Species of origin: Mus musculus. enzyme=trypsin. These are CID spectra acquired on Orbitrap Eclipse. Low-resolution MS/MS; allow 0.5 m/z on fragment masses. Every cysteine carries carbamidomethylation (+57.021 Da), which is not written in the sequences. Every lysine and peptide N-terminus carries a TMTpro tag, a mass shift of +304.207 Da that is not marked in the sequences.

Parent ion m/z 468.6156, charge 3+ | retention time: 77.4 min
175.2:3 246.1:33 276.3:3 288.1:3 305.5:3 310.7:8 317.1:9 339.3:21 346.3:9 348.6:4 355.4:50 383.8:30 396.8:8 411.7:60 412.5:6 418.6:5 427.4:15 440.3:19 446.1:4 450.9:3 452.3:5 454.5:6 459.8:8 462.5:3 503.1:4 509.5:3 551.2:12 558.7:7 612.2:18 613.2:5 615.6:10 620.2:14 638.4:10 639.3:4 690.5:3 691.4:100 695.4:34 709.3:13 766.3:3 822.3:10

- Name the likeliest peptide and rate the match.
  FVSGPPQVIR 99%

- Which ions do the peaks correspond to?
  {"175.2": "y1", "288.1": "y2", "355.4": "y6(2+)", "383.8": "y7(2+)", "396.8": "b5(2+)", "427.4": "y8(2+)", "452.3": "b1", "509.5": "b7(2+)", "551.2": "b2", "558.7": "b8(2+)", "612.2": "y5", "613.2": "y5 13C", "615.6": "b9(2+)", "620.2": "b3-18", "638.4": "b3", "639.3": "b3 13C", "695.4": "b4", "709.3": "y6", "766.3": "y7"}

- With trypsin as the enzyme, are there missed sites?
  No missed cleavages.

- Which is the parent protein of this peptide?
  Ethylmalonyl-CoA decarboxylase (Echdc1, Q9D9V3), residues 267 to 276.